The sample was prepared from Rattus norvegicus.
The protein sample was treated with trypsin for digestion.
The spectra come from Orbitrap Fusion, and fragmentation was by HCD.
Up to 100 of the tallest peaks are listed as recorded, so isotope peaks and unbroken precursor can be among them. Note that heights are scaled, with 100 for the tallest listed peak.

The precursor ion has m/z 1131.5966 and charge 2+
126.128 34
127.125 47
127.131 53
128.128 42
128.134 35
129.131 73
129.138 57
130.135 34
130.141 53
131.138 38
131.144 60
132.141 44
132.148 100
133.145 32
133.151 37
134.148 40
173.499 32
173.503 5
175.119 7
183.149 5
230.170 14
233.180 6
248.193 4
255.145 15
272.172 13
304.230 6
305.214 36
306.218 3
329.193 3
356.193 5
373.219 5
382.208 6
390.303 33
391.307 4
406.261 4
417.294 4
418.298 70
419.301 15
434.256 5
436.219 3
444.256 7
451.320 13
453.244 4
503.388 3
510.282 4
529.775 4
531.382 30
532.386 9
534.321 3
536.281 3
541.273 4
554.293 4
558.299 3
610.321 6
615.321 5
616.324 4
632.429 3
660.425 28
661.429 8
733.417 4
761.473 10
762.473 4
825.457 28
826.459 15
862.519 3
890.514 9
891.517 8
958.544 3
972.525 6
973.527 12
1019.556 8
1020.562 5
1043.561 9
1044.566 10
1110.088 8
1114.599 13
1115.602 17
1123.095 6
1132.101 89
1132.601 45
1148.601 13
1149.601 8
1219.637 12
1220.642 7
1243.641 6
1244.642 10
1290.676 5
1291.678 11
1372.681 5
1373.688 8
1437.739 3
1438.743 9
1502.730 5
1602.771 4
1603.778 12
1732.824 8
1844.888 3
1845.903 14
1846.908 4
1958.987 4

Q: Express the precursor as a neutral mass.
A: The m/z less the proton mass (1.00728), all multiplied by 2, is 2261.179 Da.

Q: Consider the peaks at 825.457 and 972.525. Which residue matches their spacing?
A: It works out to 147.068, which fits phenylalanine (F) (residue mass 147.068).

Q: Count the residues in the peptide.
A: Peptide length = 18 residues.

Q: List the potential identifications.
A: (+304.21)-LLETEEEAAFPLGNATPR (99%)

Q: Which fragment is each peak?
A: 126.13 = tag reporter, 127.13 = tag reporter, 127.13 = tag reporter, 128.13 = tag reporter, 128.13 = tag reporter, 129.13 = tag reporter, 129.14 = tag reporter, 130.14 = tag reporter, 130.14 = tag reporter, 131.14 = tag reporter, 131.14 = tag reporter, 132.14 = tag reporter, 132.15 = tag reporter, 133.15 = tag reporter, 133.15 = tag reporter, 134.15 = tag reporter, 175.12 = y1+, 255.15 = y2-NH3+, 272.17 = y2+, 305.21 = whole tag, 306.22 = whole tag M+1, 356.19 = y3-NH3+, 373.22 = y3+, 382.21 = PLGN internal, 390.30 = a1+, 391.31 = a1+ M+1, 418.30 = b1+, 419.30 = b1+ M+1, 444.26 = y4+, 453.24 = PLGNA internal, 503.39 = a2+, 531.38 = b2+, 532.39 = b2+ M+1, 541.27 = y5-NH3+, 554.29 = PLGNAT internal, 558.30 = y5+, 615.32 = y6+, 616.32 = y6+ M+1, 632.43 = a3+, 660.43 = b3+, 661.43 = b3+ M+1, 761.47 = b4+, 762.47 = b4+ M+1, 825.46 = y8+, 826.46 = y8+ M+1, 862.52 = a5+, 890.51 = b5+, 891.52 = b5+ M+1, 972.53 = y9+, 1019.56 = b6+, 1020.56 = b6+ M+1, 1043.56 = y10+, 1044.57 = y10+ M+1, 1114.60 = y11+, 1115.60 = y11+ M+1, 1123.10 = parent-NH3++, 1148.60 = b7+, 1149.60 = b7+ M+1, 1219.64 = b8+, 1220.64 = b8+ M+1, 1243.64 = y12+, 1290.68 = b9+, 1372.68 = y13+, 1373.69 = y13+ M+1, 1437.74 = b10+, 1602.77 = y15+, 1844.89 = y17+

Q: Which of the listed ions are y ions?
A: y1, y2, y3, y4, y5, y6, y8, y9, y10, y11, y12, y13, y15 and y17.

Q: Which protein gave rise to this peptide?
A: Amine oxidase [copper-containing] 3 (Aoc3, O08590), residues 568 to 585 (not unique: other genes encoding it, 1).

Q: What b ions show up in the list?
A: b1, b2, b3, b4, b5, b6, b7, b8, b9 and b10.

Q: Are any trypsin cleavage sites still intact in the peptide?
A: Zero.